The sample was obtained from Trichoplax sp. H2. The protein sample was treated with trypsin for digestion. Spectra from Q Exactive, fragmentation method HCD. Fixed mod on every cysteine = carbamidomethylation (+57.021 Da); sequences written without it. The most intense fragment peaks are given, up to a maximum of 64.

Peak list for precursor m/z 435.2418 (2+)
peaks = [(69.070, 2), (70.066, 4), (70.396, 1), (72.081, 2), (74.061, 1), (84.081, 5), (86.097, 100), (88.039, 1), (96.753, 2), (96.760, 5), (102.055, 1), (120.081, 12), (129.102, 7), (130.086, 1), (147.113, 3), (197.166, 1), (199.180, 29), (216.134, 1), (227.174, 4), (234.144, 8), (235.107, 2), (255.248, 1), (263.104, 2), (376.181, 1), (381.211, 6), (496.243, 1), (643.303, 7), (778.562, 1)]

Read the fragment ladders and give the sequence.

The neutral mass is 868.469 Da for the 2+ precursor at m/z 435.2418.

In the y series, reading runs from the C-terminus and begins at water plus a proton (19.018):
y1 147.113: +128.095 = K
y2 234.144: +87.031 = S
y3 381.211: +147.067 = F
y4 496.243: +115.032 = D
y5 643.303: +147.060 = F
Interval from the last y ion to the full peptide (MH+): 226.17 = tentatively L/I + L/I

Together the steps give [226.17 Da]FDFSK, with each open stretch written as its mass.

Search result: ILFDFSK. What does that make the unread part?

IL weighs 226.168, for the gap of 226.17.
Total: 868.469 Da calculated, 868.469 Da from the precursor.

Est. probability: 0.99
Fragment annotation: 147.113 -> y(1); 234.144 -> y(2); 381.211 -> y(3); 496.243 -> y(4); 643.303 -> y(5); 227.174 -> b(2); 129.102 -> y(1)-18; 130.086 -> y(1)-17; 216.134 -> y(2)-18; 199.180 -> a(2); 235.107 -> internal-FS; 84.081 -> imm K-17; 86.097 -> imm L/I; 88.039 -> imm D; 120.081 -> imm F